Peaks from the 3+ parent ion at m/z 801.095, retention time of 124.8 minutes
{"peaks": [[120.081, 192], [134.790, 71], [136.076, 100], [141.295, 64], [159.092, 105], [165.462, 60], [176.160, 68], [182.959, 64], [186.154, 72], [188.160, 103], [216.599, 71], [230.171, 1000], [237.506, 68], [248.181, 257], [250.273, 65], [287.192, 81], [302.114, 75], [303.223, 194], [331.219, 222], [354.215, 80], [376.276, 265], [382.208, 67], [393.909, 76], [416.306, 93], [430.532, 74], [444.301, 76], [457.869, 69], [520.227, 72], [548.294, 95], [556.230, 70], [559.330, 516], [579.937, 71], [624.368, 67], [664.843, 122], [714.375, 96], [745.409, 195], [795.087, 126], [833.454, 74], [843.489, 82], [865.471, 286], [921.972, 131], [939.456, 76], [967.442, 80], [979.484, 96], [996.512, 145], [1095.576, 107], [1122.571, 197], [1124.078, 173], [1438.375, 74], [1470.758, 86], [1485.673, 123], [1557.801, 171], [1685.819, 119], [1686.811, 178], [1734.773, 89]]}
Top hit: unassigned
Neutral mass: 2400.263 Da

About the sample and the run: Taxon: Mus musculus. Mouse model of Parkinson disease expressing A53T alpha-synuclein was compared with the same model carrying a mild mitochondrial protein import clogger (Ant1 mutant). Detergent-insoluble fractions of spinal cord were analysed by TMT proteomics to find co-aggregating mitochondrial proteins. The sample: material: spinal cord, Triton X-100 insoluble fraction; extract: 0.5% Triton X-100 insoluble fraction. Protease for the digest: trypsin. The data come from Orbitrap Fusion Lumos.